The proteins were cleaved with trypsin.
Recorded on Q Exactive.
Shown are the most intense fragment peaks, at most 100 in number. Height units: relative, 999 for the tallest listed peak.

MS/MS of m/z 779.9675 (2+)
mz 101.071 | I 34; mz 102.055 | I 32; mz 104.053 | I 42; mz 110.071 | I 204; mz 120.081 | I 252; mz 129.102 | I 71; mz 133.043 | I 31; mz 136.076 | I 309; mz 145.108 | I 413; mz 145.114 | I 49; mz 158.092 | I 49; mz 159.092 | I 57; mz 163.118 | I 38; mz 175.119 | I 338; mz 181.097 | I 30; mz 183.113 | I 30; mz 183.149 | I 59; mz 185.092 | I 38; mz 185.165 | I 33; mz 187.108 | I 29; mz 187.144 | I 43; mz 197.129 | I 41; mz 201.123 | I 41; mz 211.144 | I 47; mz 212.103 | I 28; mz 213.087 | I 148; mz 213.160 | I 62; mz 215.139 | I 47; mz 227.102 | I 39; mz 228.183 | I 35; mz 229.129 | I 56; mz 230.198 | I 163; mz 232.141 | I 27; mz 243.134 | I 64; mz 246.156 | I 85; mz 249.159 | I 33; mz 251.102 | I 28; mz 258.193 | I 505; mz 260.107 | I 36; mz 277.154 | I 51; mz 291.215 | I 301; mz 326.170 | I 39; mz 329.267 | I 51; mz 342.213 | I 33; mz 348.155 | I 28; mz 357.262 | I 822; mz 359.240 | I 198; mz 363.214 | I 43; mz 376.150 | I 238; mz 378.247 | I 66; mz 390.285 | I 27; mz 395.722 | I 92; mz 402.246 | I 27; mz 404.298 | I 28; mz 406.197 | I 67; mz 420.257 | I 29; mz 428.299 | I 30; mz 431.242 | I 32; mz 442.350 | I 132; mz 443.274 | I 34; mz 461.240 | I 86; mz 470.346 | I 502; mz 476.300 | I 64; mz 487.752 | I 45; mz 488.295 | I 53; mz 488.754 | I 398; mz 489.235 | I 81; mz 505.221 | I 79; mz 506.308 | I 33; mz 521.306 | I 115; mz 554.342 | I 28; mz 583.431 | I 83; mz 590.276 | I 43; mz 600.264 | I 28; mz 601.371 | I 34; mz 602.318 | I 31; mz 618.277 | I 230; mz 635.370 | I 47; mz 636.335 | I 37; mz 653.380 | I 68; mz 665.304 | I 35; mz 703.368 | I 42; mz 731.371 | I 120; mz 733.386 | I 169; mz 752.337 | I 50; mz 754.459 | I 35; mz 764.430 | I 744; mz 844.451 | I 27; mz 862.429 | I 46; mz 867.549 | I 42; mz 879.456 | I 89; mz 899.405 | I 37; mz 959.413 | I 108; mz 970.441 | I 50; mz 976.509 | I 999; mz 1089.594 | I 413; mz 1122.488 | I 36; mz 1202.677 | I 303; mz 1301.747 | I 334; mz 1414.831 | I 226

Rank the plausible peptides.
(itraq4)-IVILPDYLEIAR
Confidence in the match: 0.99

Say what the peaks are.
imm E at 102.055; imm Y at 136.076; whole tag at 145.108; y1-17 at 158.092; y1 at 175.119; LP-28 internal at 183.149; PD-28 internal at 185.092; VI-28 internal at 185.165; LP internal at 211.144; PD internal at 213.087; VI internal at 213.160; LE-28 internal at 215.139; y2-17 at 229.129; a1 at 230.198; LE internal at 243.134; y2 at 246.156; YL-28 internal at 249.159; b1 at 258.193; YL internal at 277.154; LPD internal at 326.170; a2 at 329.267; y3-17 at 342.213; b2 at 357.262; y3 at 359.240; PDY internal at 376.150; YLE internal at 406.197; a3 at 442.350; b3 at 470.346; y8^2+ at 488.754; LPDY internal at 489.235; b4 at 583.431; y5 at 601.371; PDYLE internal at 618.277; y6 at 764.430; y7-17 at 862.429; y7 at 879.456; y8 at 976.509; y9 at 1089.594; y10 at 1202.677; y11 at 1301.747

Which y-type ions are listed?
y1, y2, y3, y5, y6, y7, y8, y9, y10 and y11.

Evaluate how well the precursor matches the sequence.
Taking 779.9699 as the calculated m/z, the error equals -3.1 ppm.

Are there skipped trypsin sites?
The peptide contains none.